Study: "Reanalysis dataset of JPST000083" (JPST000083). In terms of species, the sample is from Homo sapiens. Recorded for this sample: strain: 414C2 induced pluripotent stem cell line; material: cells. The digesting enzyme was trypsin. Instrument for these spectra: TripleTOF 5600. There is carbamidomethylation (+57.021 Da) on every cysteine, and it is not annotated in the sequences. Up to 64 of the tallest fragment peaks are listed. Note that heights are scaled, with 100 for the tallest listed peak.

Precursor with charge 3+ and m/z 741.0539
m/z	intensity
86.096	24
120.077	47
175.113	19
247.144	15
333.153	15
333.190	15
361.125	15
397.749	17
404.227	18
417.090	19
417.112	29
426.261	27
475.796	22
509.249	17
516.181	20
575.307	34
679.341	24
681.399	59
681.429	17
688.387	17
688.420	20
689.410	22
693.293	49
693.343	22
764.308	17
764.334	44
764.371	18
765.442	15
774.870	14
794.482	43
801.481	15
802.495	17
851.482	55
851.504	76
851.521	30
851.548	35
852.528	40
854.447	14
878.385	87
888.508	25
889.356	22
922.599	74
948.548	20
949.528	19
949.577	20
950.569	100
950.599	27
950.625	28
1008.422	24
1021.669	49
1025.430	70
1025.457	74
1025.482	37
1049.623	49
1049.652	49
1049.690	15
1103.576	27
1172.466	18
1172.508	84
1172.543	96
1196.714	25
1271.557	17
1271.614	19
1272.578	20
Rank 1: RLISPNLGVVFFNACEAASR
Estimated confidence: firm, 99%
Modified residues: only the fixed ones
Share of listed intensity explained: 40%
Cleavages seen: 11 of 19
Protein match: Microtubule-associated protein 1S (MAP1S, Q66K74)
Species: Homo sapiens
Order not fixed by the main ion series: R1-N6, C15-E16, A18-R20
Annotation: 86.096 -> immonium L/I, 333.190 -> y3, 397.749 -> b7²⁺, 404.227 -> y4, 426.261 -> b8²⁺, 475.796 -> b9²⁺, 681.399 -> b6, 693.293 -> y6, 764.334 -> y7, 794.482 -> b7, 851.504 -> b8, 878.385 -> y8, 950.569 -> b9, 1008.422 -> y9-NH3, 1025.457 -> y9, 1049.652 -> b10, 1172.508 -> y10, 1196.714 -> b11